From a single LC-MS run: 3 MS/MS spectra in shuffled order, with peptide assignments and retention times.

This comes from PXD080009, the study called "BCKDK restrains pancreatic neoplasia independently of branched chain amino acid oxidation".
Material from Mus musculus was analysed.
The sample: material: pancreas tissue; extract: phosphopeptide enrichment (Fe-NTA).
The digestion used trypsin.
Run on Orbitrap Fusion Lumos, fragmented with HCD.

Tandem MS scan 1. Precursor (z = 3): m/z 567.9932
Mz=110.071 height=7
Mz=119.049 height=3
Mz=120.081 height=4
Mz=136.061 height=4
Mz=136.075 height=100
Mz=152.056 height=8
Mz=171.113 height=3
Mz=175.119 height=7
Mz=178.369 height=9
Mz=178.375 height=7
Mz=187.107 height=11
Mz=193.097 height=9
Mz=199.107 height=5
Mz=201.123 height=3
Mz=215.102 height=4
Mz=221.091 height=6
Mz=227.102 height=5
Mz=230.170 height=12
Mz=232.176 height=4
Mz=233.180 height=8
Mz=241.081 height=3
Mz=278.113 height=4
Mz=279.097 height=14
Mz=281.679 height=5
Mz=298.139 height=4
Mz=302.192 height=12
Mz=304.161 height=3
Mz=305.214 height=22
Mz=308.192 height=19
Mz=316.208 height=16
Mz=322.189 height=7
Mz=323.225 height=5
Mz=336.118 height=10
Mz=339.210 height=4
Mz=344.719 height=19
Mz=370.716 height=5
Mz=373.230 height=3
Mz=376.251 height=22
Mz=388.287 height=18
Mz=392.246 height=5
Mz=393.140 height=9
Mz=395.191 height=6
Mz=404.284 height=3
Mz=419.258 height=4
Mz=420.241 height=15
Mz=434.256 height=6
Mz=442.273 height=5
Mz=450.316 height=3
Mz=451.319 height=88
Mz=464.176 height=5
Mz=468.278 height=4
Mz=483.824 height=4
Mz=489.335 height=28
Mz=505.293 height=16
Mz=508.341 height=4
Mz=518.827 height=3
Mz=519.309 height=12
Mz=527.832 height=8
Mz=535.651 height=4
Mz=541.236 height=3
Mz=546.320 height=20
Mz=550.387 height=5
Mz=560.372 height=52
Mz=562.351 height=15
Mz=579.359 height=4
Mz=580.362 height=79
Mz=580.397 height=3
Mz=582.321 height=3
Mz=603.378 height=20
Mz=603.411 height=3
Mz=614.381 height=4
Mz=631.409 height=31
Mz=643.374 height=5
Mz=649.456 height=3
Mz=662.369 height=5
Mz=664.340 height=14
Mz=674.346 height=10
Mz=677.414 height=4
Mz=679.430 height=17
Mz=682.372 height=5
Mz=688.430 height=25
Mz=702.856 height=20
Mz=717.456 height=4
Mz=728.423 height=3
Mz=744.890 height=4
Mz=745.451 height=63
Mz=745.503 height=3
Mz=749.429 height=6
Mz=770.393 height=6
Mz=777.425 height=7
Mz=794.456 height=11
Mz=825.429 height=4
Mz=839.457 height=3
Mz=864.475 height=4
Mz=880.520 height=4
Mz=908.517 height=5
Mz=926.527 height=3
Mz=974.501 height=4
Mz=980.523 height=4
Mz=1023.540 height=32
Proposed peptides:
- [TMTpro]-ALAAGGYDVEK[TMTpro] (very strong)
Fragment ions: 451.319 is y1 | 580.362 is y2 | 679.430 is y3 | 794.456 is y4 | 376.251 is b1 | 489.335 is b2 | 560.372 is b3 | 631.409 is b4 | 688.430 is b5 | 745.451 is b6 | 908.517 is b7 | 1023.540 is b8 | 562.351 is y2-18 | 281.679 is y2-18(2+) | 777.425 is y4-17 | 603.411 is a4 | 717.456 is a6 | 880.520 is a7 | 187.107 is internal DV-28 | 193.097 is internal GY-28 | 215.102 is internal DV | 221.091 is internal GY | 278.113 is internal GGY | 279.097 is internal YD | 336.118 is internal GYD | 393.140 is internal GGYD | 136.075 is Imm-Y | 305.214 is intact tag
RT: 86.2 min

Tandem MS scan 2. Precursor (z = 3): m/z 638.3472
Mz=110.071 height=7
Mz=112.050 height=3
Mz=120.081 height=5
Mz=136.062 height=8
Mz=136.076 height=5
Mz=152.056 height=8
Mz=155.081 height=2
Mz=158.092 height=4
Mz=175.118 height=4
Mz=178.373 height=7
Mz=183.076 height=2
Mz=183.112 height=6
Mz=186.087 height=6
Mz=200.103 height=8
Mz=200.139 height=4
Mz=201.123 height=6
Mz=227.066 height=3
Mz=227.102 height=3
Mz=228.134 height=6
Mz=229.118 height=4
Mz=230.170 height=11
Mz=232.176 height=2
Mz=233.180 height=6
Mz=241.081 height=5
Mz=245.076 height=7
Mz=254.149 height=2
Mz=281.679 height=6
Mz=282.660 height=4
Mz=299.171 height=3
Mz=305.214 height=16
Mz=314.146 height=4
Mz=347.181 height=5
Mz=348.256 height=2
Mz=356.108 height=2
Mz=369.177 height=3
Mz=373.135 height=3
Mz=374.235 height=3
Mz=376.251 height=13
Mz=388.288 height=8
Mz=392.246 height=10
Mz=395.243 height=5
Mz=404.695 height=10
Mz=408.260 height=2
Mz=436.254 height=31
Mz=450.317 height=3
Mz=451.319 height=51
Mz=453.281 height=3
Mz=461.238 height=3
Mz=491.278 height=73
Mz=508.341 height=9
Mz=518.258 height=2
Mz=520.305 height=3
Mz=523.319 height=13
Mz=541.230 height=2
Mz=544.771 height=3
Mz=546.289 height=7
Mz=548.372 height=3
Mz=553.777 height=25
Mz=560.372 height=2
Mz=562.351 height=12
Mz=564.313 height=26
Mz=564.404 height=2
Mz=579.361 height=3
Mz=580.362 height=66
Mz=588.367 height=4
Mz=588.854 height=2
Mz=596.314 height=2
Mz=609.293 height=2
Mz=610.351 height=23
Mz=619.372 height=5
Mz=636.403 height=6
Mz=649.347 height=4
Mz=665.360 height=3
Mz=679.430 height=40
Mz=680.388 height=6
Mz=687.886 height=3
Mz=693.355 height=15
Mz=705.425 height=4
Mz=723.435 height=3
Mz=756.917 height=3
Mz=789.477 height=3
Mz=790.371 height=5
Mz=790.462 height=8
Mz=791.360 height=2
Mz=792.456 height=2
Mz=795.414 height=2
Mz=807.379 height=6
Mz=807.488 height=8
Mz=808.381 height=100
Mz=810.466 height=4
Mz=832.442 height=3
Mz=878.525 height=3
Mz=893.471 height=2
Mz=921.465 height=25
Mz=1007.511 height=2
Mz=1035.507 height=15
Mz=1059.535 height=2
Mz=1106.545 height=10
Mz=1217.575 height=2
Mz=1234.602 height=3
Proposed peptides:
- [TMTpro]-MQEDLNAQVEK[TMTpro] (very strong)
Fragment ions: 451.319 is y1 | 580.362 is y2 | 679.430 is y3 | 807.488 is y4 | 878.525 is y5 | 436.254 is b1 | 564.313 is b2 | 693.355 is b3 | 808.381 is b4 | 921.465 is b5 | 1035.507 is b6 | 1106.545 is b7 | 1234.602 is b8 | 562.351 is y2-18 | 281.679 is y2-18(2+) | 789.477 is y4-18 | 790.462 is y4-17 | 395.243 is y4-18(2+) | 790.371 is b4-18 | 791.360 is b4-17 | 1217.575 is b8-17 | 408.260 is a1 | 665.360 is a3 | 893.471 is a5 | 1007.511 is a6 | 158.092 is internal NA-28 | 186.087 is internal NA | 200.103 is internal AQ | 200.139 is internal LN-28 | 201.123 is internal DL-28 | 227.066 is internal ED-18 | 228.134 is internal LN | 229.118 is internal DL | 245.076 is internal ED | 299.171 is internal LNA | 314.146 is internal NAQ | 373.135 is internal QED | 305.214 is intact tag
RT: 83.2 min

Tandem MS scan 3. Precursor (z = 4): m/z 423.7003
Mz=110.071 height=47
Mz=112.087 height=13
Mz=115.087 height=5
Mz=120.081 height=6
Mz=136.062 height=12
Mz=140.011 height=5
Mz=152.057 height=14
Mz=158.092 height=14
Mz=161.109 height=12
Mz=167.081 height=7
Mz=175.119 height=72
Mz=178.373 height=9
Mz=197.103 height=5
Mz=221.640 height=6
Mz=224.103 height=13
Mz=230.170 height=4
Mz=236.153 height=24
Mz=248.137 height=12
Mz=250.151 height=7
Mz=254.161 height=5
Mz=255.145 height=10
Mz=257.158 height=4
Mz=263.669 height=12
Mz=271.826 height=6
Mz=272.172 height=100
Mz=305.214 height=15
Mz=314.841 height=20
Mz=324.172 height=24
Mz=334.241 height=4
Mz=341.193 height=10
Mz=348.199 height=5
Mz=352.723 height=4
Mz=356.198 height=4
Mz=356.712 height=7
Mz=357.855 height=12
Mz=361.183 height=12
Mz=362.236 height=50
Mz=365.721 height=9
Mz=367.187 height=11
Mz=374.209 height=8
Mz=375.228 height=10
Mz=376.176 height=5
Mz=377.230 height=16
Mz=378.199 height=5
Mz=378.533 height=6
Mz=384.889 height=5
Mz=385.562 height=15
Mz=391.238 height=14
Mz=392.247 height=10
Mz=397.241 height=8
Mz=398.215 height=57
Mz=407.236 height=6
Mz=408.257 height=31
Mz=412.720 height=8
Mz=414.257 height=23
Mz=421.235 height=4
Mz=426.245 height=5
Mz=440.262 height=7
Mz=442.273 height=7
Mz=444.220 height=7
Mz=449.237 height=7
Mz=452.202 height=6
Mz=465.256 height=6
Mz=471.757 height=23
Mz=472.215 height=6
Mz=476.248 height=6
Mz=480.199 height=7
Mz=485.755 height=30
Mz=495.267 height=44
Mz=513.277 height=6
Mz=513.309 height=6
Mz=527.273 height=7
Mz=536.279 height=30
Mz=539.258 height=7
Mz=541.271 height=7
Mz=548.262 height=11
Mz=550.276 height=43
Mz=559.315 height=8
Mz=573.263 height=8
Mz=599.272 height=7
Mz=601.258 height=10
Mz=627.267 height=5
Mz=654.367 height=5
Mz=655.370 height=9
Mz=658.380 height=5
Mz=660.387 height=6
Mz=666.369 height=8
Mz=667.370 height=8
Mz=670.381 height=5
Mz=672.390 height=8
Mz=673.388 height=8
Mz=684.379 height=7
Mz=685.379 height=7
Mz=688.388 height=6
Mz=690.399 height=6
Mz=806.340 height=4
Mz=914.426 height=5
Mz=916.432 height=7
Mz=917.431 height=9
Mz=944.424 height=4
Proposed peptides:
- [TMTpro]-GHGREEEPGS[Phospho]PR (very strong)
Fragment ions: 175.119 is y1 | 272.172 is y2 | 362.236 is b1 | 250.151 is b2(2+) | 356.712 is b4(2+) | 421.235 is b5(2+) | 485.755 is b6(2+) | 324.172 is b6(3+) | 550.276 is b7(2+) | 367.187 is b7(3+) | 158.092 is y1-17 | 254.161 is y2-18 | 255.145 is y2-17 | 341.193 is y3-98 | 398.215 is y4-98 | 495.267 is y5-98 | 248.137 is y5-98(2+) | 548.262 is y10-98(2+) | 348.199 is b4-17(2+) | 412.720 is b5-17(2+) | 541.271 is b7-18(2+) | 334.241 is a1 | 472.215 is internal GREE | 110.071 is Imm-H | 112.087 is Imm-R-17 | 305.214 is intact tag
RT: 21.6 min